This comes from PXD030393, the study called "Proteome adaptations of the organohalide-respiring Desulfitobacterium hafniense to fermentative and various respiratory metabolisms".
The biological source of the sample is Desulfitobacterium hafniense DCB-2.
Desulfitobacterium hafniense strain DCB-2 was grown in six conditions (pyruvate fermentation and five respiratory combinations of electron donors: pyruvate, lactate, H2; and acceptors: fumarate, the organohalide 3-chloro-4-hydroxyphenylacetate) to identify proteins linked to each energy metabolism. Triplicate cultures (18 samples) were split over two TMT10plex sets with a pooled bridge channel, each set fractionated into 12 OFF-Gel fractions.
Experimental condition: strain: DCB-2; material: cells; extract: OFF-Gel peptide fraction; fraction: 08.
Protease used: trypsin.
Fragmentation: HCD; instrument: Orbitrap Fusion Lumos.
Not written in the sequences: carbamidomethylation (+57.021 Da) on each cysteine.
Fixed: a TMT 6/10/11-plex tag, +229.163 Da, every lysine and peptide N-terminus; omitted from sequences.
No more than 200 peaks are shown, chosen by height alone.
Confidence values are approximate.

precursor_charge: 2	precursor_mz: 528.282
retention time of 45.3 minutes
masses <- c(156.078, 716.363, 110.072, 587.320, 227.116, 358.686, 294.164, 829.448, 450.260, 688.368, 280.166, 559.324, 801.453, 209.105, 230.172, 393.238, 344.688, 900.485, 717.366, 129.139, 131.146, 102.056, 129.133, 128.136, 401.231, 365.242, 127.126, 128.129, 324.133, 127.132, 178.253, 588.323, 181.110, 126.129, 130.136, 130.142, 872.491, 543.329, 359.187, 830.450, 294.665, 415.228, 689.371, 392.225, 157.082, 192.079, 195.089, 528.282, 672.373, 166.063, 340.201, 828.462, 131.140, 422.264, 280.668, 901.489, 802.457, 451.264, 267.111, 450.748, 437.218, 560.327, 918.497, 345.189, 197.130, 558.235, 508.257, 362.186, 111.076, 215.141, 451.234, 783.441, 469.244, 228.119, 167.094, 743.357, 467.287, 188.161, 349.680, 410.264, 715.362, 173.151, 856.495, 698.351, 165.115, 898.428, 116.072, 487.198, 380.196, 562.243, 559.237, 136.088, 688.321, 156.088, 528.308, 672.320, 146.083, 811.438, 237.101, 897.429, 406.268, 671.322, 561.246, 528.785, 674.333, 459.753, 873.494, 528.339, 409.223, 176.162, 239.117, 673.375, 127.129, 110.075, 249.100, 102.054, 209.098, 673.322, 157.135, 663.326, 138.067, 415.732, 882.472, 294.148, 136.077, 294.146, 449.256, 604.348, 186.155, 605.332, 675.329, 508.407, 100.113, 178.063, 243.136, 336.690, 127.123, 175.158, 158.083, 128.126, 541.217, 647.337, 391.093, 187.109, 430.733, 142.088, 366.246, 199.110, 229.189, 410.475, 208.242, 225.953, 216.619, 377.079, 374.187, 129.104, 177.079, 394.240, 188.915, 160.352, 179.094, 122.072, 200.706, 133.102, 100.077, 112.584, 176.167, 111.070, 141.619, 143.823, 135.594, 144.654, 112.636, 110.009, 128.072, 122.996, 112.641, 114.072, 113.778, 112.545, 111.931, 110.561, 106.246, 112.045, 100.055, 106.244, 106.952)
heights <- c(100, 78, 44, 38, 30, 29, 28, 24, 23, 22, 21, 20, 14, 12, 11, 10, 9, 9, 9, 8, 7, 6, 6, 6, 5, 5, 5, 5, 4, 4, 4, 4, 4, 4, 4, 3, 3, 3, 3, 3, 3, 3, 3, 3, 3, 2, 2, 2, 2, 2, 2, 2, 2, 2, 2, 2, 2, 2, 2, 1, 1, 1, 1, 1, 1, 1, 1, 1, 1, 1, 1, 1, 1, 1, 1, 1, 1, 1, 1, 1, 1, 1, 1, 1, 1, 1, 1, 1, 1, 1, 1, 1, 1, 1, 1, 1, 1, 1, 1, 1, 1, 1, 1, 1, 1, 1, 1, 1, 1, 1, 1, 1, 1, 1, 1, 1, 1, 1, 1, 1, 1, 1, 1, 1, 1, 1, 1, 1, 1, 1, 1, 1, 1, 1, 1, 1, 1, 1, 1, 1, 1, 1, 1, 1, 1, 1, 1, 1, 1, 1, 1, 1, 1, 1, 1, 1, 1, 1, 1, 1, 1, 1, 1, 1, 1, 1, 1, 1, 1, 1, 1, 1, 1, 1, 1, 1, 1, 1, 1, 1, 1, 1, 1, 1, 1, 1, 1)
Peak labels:
mz,ion
156.078,y1
227.116,y2
340.201,y3
469.244,y4
663.326,y6
393.238,b1
450.260,b2
587.320,b3
716.363,b4
358.686,b4^2+
829.448,b5
415.228,b5^2+
900.485,b6
450.748,b6^2+
138.067,y1-H2O
209.105,y2-H2O
451.234,y4-H2O
698.351,b4-H2O
349.680,b4-H2O^2+
811.438,b5-H2O
882.472,b6-H2O
365.242,a1
422.264,a2
559.324,a3
688.368,a4
801.453,a5
872.491,a6
528.282,precursor^2+
167.094,int. GH-CO
195.089,int. GH
215.141,int. EI-CO
239.117,int. HE-CO
243.136,int. EI
249.100,int. HE-H2O
267.111,int. HE
324.133,int. GHE
362.186,int. HEI-H2O
380.196,int. HEI
437.218,int. GHEI
102.056,E immonium
110.072,H immonium
136.077,Y immonium
230.172,cleaved tag
126.129,reporter ion
127.123,reporter ion
127.126,reporter ion
127.129,reporter ion
127.132,reporter ion
128.126,reporter ion
128.129,reporter ion
128.136,reporter ion
129.133,reporter ion
129.139,reporter ion
130.136,reporter ion
130.142,reporter ion
131.140,reporter ion
131.146,reporter ion
157.082,y1 isotope
158.083,y1 2nd isotope
228.119,y2 isotope
359.187,b4^2+ isotope
366.246,a1 isotope
394.240,b1 isotope
415.732,b5^2+ isotope
451.264,b2 isotope
528.785,precursor^2+ isotope
560.327,a3 isotope
588.323,b3 isotope
689.371,a4 isotope
717.366,b4 isotope
802.457,a5 isotope
830.450,b5 isotope
873.494,a6 isotope
901.489,b6 isotope
Putative peptide: YGHEIAH
Confidence: very strong
Modifications: only the fixed ones
Molecular formula: C45[13C]4H71N12[15N]O13
Theoretical neutral mass: 1054.5399 Da
Bonds covered: 6 of 6
Protein's organism: Desulfitobacterium hafniense
Residues whose order the peaks leave open: none